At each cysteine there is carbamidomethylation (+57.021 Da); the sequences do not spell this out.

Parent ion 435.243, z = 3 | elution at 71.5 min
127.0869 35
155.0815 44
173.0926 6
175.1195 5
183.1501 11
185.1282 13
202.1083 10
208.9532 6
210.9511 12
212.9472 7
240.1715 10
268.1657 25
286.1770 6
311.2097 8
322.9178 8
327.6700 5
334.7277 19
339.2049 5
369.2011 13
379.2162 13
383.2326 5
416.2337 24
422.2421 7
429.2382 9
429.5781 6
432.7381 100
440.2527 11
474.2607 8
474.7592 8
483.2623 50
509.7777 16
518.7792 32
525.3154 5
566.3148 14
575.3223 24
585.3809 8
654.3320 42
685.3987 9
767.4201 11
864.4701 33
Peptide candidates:
1. GPLATPIGK[+100.0160]GHR, probability 99%
Mods: succinylation on K9 | Formula: C57H94N18O17 | Monoisotopic mass: 1302.7044 Da | Share of listed intensity explained: 83% | Taxon: Saccharomyces cerevisiae | Neutral mass: 1302.707 Da
Interpreted peaks: a2 = 127.09, b2 = 155.08, internal-AT = 173.09, y1 = 175.12, internal-LA = 185.13, a3 = 240.17, b3 = 268.17, internal-LAT = 286.18, a4 = 311.21, y5^2+ = 327.67, b4 = 339.20, y3 = 369.20, internal-PLAT = 383.23, y11^3+ = 416.23, b5-H2O = 422.24, parent-H2O^3+ = 429.24, y7^2+ = 432.74, b5 = 440.25, y8-H2O^2+ = 474.26, y8-H2O^2+ isotope = 474.76, y8^2+ = 483.26, y9-H2O^2+ = 509.78, y9^2+ = 518.78, y10-H2O^2+ = 566.31, y10^2+ = 575.32, y5 = 654.33, y6 = 767.42, y7 = 864.47

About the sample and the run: In terms of species, the sample is from Saccharomyces cerevisiae. The sample: material: mitochondria (mitoplasts); genotype: wild type; extract: anti-succinyllysine enrichment. The protein sample was treated with trypsin for digestion. Acquisition details: instrument LTQ Orbitrap Elite, fragmentation HCD.